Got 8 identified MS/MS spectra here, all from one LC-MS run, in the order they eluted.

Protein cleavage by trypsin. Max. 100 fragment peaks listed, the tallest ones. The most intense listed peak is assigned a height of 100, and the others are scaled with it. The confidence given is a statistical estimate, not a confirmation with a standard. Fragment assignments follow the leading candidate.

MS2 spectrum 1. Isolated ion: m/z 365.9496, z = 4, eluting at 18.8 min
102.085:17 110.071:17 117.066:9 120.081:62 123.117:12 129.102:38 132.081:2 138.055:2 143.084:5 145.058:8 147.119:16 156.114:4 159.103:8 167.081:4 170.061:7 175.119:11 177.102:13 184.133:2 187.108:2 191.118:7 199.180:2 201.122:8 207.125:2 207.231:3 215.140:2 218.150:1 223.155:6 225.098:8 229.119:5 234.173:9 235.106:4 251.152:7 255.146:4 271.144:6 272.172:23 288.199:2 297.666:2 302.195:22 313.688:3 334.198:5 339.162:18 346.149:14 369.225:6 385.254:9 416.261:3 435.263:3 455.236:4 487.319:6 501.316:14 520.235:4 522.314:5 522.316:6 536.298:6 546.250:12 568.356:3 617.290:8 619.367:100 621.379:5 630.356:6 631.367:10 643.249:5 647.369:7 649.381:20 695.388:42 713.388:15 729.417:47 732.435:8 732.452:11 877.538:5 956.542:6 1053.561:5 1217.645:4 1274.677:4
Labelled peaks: 175.119 y1+; 272.172 y2+; 385.254 y3+; 522.314 y4+; 619.367 y5+; 207.125 y5+++; 732.452 y6+; 435.263 y7++; 956.542 y8+; 1217.645 y10+; 1274.677 y11+; 187.108 b2+; 255.146 y2-NH3+; 1053.561 y9-NH3+; 110.071 imm. H; 120.081 imm. F
Rank 1: VSGFNSHIPHIPR (very strong)

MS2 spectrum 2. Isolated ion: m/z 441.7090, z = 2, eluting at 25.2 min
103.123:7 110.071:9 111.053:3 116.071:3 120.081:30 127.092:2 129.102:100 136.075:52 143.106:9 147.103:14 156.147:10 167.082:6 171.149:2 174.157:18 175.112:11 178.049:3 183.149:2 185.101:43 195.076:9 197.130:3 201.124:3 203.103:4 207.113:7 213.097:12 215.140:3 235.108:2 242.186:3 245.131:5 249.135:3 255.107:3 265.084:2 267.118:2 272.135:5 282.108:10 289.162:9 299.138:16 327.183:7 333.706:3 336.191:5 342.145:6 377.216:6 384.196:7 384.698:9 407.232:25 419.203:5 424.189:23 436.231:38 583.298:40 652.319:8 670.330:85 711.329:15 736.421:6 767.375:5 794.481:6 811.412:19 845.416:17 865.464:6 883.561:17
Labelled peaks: 289.162 y2+; 436.231 y3+; 583.298 y4+; 670.330 y5+; 384.196 y6++; 272.135 y2-NH3+; 419.203 y3-NH3+; 652.319 y5-H2O+; 195.076 b2-H2O+; 282.108 b3-H2O+; 120.081 imm. F
Rank 1: DPSFFNR (very strong)

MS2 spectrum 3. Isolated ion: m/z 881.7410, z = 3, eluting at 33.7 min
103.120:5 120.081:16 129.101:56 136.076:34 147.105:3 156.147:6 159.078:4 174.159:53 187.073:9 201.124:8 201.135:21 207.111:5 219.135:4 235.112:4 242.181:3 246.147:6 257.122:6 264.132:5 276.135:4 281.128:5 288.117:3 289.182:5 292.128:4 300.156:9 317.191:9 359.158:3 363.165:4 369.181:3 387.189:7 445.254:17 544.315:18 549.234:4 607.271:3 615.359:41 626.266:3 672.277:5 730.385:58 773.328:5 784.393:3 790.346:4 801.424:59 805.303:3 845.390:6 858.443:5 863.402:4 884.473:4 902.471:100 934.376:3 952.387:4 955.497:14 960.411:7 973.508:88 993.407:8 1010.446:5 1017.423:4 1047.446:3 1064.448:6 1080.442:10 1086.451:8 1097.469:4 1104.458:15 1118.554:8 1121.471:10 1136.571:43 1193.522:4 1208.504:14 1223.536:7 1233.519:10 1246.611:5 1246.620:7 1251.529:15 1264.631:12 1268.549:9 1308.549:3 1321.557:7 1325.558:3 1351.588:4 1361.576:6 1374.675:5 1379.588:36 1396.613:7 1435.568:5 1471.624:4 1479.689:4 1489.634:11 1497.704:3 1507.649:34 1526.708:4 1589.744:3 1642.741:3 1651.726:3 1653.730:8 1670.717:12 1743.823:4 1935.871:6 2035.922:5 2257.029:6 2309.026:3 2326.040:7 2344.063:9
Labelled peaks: 317.191 y3+; 445.254 y4+; 615.359 y6+; 730.385 y7+; 801.424 y8+; 902.471 y9+; 973.508 y10+; 1136.571 y11+; 1264.631 y12+; 2257.029 y21+; 2344.063 y22+; 187.073 b2+; 300.156 b3+; 387.189 b4+; 607.271 b6+; 960.411 b9+; 1017.423 b10+; 1104.458 b11+; 1251.529 b12+; 626.266 b12++; 1379.588 b13+; 1507.649 b14+; 1670.717 b15+; 784.393 y8-NH3+; 955.497 y10-H2O+; 1118.554 y11-H2O+; 1246.620 y12-H2O+; 1374.675 y13-H2O+; 2326.040 y22-H2O+; 369.181 b4-H2O+; 1086.451 b11-H2O+; 1233.519 b12-H2O+; 1361.576 b13-H2O+; 1489.634 b14-H2O+; 2309.026 b22-H2O+; 159.078 a2+; 1223.536 a12+; 1351.588 a13+; 201.124 internal-LS; 276.135 internal-FQ; 288.117 internal-TAD; 292.128 internal-QY; 359.158 internal-ATAD; 363.165 internal-SFQ; 120.081 imm. F; 136.076 imm. Y
Rank 1: ADLSGYTHDGSFQQYATADAVQAAR (very strong)

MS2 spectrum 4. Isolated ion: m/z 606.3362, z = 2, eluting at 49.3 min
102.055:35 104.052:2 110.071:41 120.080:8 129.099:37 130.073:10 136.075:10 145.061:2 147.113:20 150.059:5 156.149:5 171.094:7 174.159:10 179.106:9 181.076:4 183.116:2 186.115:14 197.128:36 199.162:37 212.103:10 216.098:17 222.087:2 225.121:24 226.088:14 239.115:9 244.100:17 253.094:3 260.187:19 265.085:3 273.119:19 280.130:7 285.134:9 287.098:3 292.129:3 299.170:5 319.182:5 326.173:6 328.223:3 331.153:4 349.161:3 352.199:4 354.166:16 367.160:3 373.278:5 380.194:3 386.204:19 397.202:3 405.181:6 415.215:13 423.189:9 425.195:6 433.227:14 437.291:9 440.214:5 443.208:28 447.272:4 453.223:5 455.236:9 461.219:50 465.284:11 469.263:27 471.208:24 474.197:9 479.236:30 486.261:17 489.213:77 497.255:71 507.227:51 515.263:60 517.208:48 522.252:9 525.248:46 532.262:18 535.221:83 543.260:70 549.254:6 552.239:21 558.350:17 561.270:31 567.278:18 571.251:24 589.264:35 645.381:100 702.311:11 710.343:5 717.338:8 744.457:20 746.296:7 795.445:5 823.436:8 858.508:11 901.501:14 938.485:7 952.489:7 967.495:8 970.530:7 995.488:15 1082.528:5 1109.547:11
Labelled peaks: 147.113 y1+; 373.278 y3+; 558.350 y5+; 645.381 y6+; 744.457 y7+; 858.508 y8+; 225.121 b2+; 354.166 b3+; 567.278 b5+; 952.489 b9+; 970.530 y9-NH3+; 197.128 a2+; 326.173 a3+; 102.055 imm. E
Rank 1: [-17.0265]-QLENVSANIIK (very strong)

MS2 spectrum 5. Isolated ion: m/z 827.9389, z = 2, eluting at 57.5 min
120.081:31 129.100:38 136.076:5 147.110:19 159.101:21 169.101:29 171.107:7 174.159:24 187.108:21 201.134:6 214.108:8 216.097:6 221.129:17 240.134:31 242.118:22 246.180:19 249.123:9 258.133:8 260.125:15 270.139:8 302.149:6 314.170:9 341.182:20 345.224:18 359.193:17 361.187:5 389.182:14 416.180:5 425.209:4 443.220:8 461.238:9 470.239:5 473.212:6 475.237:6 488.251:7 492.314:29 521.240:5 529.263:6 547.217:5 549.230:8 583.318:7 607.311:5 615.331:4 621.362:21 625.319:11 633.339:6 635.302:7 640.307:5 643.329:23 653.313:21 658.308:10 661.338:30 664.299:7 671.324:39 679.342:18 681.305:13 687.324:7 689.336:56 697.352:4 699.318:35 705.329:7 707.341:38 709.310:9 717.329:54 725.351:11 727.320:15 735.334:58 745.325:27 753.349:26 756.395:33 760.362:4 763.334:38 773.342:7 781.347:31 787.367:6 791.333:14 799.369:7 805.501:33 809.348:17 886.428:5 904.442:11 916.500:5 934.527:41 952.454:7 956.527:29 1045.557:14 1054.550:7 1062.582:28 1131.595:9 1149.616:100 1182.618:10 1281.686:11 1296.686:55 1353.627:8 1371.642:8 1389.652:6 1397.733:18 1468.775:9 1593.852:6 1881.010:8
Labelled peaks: 246.180 y2+; 492.314 y4+; 621.362 y5+; 934.527 y8+; 1062.582 y9+; 1149.616 y10+; 1296.686 y11+; 1397.733 y12+; 1468.775 y13+; 187.108 b2+; 359.193 b4+; 1045.557 y9-NH3+; 1131.595 y10-H2O+; 240.134 b3-H2O+; 341.182 b4-H2O+; 488.251 b5-H2O+; 260.125 internal-SAT; 314.170 internal-EAL; 416.180 internal-SQEA; 461.238 internal-ALEF; 120.081 imm. F
Rank 1: VSATFSQEALEFVVK (very strong)

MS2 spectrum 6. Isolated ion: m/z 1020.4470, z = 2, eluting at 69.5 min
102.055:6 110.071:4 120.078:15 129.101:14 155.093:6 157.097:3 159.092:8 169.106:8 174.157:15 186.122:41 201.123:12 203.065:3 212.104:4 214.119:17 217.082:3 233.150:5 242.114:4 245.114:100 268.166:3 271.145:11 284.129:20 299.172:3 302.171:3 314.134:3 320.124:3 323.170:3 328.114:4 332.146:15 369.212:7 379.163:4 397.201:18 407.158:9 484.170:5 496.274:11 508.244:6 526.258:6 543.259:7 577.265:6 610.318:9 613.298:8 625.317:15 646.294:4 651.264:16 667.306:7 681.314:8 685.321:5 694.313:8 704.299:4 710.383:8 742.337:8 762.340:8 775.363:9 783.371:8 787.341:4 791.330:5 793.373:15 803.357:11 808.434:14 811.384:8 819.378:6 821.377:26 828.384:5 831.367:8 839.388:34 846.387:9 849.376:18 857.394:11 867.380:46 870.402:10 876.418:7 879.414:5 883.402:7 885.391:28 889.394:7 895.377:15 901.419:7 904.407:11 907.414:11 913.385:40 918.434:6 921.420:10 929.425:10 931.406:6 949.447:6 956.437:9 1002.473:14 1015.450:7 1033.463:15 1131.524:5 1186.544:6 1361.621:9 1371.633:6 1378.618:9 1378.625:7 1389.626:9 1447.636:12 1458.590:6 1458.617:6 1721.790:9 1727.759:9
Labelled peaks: 245.114 y2+; 332.146 y3+; 651.264 y6+; 821.377 y8+; 242.114 b3+; 613.298 b7+; 742.337 b8+; 870.402 b9+; 1033.463 b10+; 314.134 y3-H2O+; 803.357 y8-H2O+; 1015.450 b10-H2O+; 1371.633 b13-H2O+; 157.097 a2+; 214.119 a3+; 320.124 internal-FGD; 407.158 internal-FGDS; 102.055 imm. E; 159.092 imm. W
Rank 1: SPGSQGVEQYWGIFGDSPE (strong)

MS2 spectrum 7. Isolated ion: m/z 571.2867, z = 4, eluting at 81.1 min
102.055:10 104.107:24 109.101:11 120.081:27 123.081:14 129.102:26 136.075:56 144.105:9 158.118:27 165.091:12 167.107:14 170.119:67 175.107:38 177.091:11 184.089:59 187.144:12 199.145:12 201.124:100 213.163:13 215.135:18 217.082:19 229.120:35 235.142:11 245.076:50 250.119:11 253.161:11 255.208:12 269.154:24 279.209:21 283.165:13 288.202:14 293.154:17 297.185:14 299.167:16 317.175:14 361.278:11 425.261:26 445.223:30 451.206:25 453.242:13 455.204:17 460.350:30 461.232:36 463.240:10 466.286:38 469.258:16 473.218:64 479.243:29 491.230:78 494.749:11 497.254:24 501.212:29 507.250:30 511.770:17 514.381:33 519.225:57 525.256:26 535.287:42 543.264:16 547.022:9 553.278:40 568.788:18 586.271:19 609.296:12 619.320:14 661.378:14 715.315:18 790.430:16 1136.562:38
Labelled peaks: 288.202 y2+; 425.261 y3+; 661.378 y5+; 790.430 y6+; 461.232 y7++; 511.770 y8++; 1136.562 y9+; 568.788 y9++; 229.120 b2+; 586.271 b5+; 201.124 a2+; 102.055 imm. E; 136.075 imm. Y
Rank 1: DLDEILANYVNTMEHVHLR (very strong)

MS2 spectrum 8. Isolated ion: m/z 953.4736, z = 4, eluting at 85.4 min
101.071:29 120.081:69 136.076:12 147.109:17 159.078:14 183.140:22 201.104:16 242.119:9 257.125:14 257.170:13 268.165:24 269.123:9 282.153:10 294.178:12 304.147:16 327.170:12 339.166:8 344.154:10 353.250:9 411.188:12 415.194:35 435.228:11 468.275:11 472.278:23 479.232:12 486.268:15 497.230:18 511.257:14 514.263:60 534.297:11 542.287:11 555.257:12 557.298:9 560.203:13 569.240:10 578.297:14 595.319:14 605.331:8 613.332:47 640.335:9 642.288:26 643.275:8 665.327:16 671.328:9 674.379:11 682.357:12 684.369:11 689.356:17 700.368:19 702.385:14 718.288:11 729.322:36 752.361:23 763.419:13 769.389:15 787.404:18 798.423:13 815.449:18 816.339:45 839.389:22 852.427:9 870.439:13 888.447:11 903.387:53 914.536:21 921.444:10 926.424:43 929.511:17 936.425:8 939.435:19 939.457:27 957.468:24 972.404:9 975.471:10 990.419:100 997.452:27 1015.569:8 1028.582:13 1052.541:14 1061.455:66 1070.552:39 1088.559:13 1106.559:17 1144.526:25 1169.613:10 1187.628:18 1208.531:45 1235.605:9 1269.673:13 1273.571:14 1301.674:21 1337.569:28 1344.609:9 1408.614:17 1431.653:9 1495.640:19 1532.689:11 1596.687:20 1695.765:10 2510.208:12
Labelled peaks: 294.178 y2+; 555.257 y4+; 642.288 y5+; 729.322 y6+; 903.387 y8+; 990.419 y9+; 1061.455 y10+; 1208.531 y11+; 1337.569 y12+; 1408.614 y13+; 1495.640 y14+; 1596.687 y15+; 1695.765 y16+; 2510.208 y24+; 159.078 b2+; 415.194 b4+; 514.263 b5+; 613.332 b6+; 700.368 b7+; 787.404 b8+; 888.447 b9+; 975.471 b10+; 1088.559 b11+; 1187.628 b12+; 1301.674 b13+; 578.297 y5-CH4SO+; 665.327 y6-CH4SO+; 752.361 y7-CH4SO+; 926.424 y9-CH4SO+; 972.404 y9-H2O+; 1144.526 y11-CH4SO+; 1273.571 y12-CH4SO+; 1344.609 y13-CH4SO+; 1532.689 y15-CH4SO+; 839.389 y16-H2O++; 269.123 b3-H2O+; 497.230 b5-NH3+; 595.319 b6-H2O+; 682.357 b7-H2O+; 769.389 b8-H2O+; 870.439 b9-H2O+; 957.468 b10-H2O+; 1070.552 b11-H2O+; 1169.613 b12-H2O+; 486.268 a5+; 257.125 internal-QQ; 268.165 internal-PLG; 344.154 internal-SQQ; 101.071 imm. Q; 120.081 imm. F
Rank 1: ASQQVVSSTSLVNPLGISSFIVTSAEFASSSSSM[+15.9949]NFK (very strong)